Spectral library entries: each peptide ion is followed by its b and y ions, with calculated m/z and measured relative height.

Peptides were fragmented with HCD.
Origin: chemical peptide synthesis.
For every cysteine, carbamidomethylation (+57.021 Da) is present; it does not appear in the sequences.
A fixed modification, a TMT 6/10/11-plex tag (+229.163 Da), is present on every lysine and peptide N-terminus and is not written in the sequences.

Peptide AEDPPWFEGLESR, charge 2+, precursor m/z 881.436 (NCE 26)
175.119 1 y1
262.151 6 y2
301.207 3 b1
430.250 5 b2
545.277 100 b3
561.299 5 y5
609.301 1 y10^2
925.462 1 b6
1201.573 2 b8
1217.595 43 y10
1332.622 1 y11
1500.721 1 b11

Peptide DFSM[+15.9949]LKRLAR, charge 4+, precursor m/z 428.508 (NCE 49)
175.119 51 y1
246.156 16 y2
258.174 1 y4^2
291.538 2 y5^3
329.233 2 y6^3
345.197 100 b1
359.240 18 y3
492.266 24 b2
579.298 20 b3

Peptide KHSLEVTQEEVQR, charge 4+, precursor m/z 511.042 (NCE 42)
175.119 19 y1
242.167 3 b2^3
271.178 6 b3^3
294.218 4 b1^2
303.178 11 y2
308.873 2 b4^3
351.887 8 b5^3
362.747 21 b2^2
402.246 19 y3
406.263 54 b3^2
418.592 1 b7^3
462.805 32 b4^2
527.326 100 b5^2
531.289 20 y4
576.861 14 b6^2
587.428 3 b1
627.385 3 b7^2
660.331 21 y5
691.414 2 b8^2
788.390 7 y6
889.437 3 y7
1053.646 1 b5

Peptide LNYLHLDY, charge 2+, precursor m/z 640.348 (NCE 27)
182.081 3 y1
297.108 3 y2
343.254 1 b1
410.192 3 y3
435.755 100 b5^2
457.297 2 b2
492.297 36 b6^2
547.251 13 y4
549.811 95 b7^2
620.361 15 b3
660.335 1 y5
733.445 67 b4
870.503 19 b5

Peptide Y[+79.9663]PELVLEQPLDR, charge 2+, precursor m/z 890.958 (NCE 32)
175.119 68 y1
473.200 100 b1
500.283 33 y4
628.341 32 y5
699.295 10 b3
757.384 11 y6
812.379 20 b4
870.468 17 y7
911.448 33 b5
969.536 15 y8
1024.532 16 b6
1082.620 14 y9
1153.574 30 b7
1281.633 20 b8
1308.716 79 y11
1606.797 21 b11

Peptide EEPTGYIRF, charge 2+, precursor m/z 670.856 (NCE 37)
166.086 15 y1
322.187 9 y2
359.213 38 b1
435.271 3 y3
488.255 62 b2
585.308 4 b3
588.317 41 b8^2
598.335 5 y4
655.356 8 y5
686.356 15 b4
743.377 87 b5
756.404 4 y6
853.457 100 y7
906.441 87 b6
982.499 40 y8
1019.525 24 b7

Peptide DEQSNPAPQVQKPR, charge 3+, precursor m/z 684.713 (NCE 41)
175.119 6 y1
272.172 14 y2
345.197 19 b1
428.782 2 y5^2
474.240 25 b2
492.811 2 y6^2
541.338 35 y7^2
576.856 4 y8^2
602.298 34 b3
625.383 10 y9^2
629.430 5 y3
682.404 1 y10^2
689.330 35 b4
757.488 8 y4
803.373 100 b5
856.557 8 y5
900.426 7 b6
939.510 3 b13^2
971.463 11 b7
984.615 7 y6
1081.668 79 y7
1152.705 8 y8
1249.758 14 y9
1363.801 2 y10
1450.833 2 y11

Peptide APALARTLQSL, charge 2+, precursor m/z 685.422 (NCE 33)
132.102 2 y1
219.134 5 y2
301.207 100 b1
347.193 3 y3
405.263 7 b6^2
455.787 4 b7^2
469.297 5 b3
512.329 4 b8^2
535.322 5 y10^2
576.359 14 b9^2
582.381 7 b4
619.875 16 b10^2
653.418 5 b5
717.425 2 y6
788.462 4 y7
901.547 2 y8
972.584 2 y9
1069.636 65 y10

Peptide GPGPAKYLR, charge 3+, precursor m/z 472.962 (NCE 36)
175.119 77 y1
287.192 23 b1
288.203 5 y2
384.244 1 b2
404.766 2 y4^2
441.266 41 b3
451.266 6 y3
483.810 100 b6^2
488.811 8 y6^2
517.321 6 y7^2
565.342 76 b7^2
565.848 85 y8^2
609.356 5 b5
621.884 44 b8^2
808.524 2 y4
879.561 1 y5
976.614 6 y6
1033.636 7 y7
1130.688 2 y8

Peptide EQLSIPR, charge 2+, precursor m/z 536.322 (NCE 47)
175.119 55 y1
272.172 65 y2
359.213 49 b1
385.256 7 y3
472.288 13 y4
487.271 100 b2
585.372 6 y5
600.355 62 b3
687.387 71 b4
713.430 16 y6
800.472 4 b5

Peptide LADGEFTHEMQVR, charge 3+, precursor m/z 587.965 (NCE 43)
175.119 74 y1
274.187 16 y2
343.254 54 b1
400.198 39 y6^2
402.246 16 y3
414.291 35 b2
450.721 4 y7^2
524.256 1 y8^2
529.318 90 b3
533.286 70 y4
550.782 4 b8^2
586.340 58 b4
615.304 7 b9^2
662.329 82 y5
715.382 100 b5
799.388 38 y6
862.451 21 b6
900.436 15 y7
963.498 10 b7
1047.504 4 y8
1233.568 2 y10
1348.595 1 y11